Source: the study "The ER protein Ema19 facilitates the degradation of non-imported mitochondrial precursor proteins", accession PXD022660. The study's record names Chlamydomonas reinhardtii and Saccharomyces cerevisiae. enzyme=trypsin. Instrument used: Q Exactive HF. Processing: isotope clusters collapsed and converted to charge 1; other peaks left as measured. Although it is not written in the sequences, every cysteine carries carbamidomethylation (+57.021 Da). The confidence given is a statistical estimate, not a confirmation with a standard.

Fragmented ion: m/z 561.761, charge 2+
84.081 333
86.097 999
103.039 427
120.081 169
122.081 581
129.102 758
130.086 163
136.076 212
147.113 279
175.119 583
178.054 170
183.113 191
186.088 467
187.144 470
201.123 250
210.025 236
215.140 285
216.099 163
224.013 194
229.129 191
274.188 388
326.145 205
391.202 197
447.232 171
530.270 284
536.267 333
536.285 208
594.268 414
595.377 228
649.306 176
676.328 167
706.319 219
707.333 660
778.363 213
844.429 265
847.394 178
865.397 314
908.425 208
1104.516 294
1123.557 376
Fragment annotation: {"175.119": "y1 +R", "847.394": "y7", "120.081": "imm F"}
Match: QFSNEEVNR, 0.65 / MVNETGESQK, 0.10
Measured neutral mass: 1121.507 Da